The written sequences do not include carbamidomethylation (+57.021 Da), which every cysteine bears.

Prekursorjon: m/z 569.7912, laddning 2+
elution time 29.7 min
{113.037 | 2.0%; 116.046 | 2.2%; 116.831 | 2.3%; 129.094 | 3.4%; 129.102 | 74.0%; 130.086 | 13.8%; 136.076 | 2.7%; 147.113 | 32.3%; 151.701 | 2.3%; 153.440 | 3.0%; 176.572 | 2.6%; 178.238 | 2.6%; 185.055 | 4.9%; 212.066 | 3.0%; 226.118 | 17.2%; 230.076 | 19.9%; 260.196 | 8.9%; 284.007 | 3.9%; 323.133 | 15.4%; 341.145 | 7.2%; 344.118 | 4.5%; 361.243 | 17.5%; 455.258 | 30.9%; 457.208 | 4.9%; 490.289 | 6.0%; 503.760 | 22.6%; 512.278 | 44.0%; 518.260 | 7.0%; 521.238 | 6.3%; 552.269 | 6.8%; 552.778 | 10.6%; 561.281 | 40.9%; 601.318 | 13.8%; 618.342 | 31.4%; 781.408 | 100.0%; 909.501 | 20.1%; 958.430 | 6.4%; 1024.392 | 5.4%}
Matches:
- DNKYQETLK: very high, 99%
PTMs: none
Formula: C49H79N13O18
Monoisotopic mass: 1137.5666 Da
Backbone bonds with an ion: 8 of 8
Taxon: Homo sapiens
Measured neutral mass: 1137.568 Da
Residues the ladder does not order: none
Fragment matches: 147.11 = y1 | 260.20 = y2 | 361.24 = y3 | 490.29 = y4 | 618.34 = y5 | 781.41 = y6 | 909.50 = y7 | 455.26 = y7++ | 512.28 = y8++ | 230.08 = b2 | 521.24 = b4 | 129.10 = y1-H2O | 130.09 = y1-NH3 | 601.32 = y5-NH3 | 503.76 = y8-NH3++ | 212.07 = b2-H2O | 341.15 = b3-NH3 | 561.28 = prec-NH3++ | 136.08 = imm(Y)

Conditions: Sample source (organism): Homo sapiens. Fragmentation = HCD.